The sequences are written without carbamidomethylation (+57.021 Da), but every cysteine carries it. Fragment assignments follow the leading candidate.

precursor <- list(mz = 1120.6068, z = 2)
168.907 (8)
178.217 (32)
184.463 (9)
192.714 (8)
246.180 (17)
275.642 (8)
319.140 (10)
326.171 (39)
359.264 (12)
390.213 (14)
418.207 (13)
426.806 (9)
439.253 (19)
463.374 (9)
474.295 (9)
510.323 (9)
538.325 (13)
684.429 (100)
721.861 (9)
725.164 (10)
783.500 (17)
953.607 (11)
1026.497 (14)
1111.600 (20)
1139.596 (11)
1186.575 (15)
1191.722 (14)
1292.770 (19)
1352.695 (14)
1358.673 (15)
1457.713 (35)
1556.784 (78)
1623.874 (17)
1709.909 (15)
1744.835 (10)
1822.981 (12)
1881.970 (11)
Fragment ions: 246.18 = y2; 319.14 = b4; 326.17 = internal-PLD; 359.26 = y3; 390.21 = a5; 418.21 = b5; 439.25 = internal-PLDL; 474.30 = y4; 538.33 = internal-PLDLV; 684.43 = y6; 783.50 = y7; 953.61 = y9; 1111.60 = precursor-H2O^2; 1186.58 = b12; 1191.72 = y11; 1292.77 = y12; 1358.67 = b14; 1457.71 = b15; 1556.78 = b16; 1709.91 = y16; 1822.98 = y17; 1881.97 = b19
Ranked matches:
* GFGGVLSCGLTHTAVVPLDLVK: near certain, 99%
Modifications: only the fixed ones; Chemical formula: C101H166N26O29S; Calculated monoisotopic mass: 2239.2035 Da; Intensity explained: 74%; Cleavages seen: 13 of 21; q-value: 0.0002; Protein match: Isoform B of Solute carrier family 25 member 3 (SLC25A3, Q00325-2); Position in protein: 68-89; Cleavage: one end was not made by the enzyme

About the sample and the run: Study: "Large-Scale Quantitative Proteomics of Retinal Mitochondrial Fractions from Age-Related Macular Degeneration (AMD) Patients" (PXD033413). Species: Homo sapiens. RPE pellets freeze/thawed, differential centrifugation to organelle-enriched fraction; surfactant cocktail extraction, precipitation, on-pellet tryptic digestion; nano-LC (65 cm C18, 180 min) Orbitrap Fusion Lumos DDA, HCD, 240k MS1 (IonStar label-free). Sample details: material: retinal pigment epithelium, organelle-enriched fraction; clinical group: early AMD (Minnesota Grading System stage 2). The digestion used trypsin. MS/MS acquired on Orbitrap Fusion Lumos.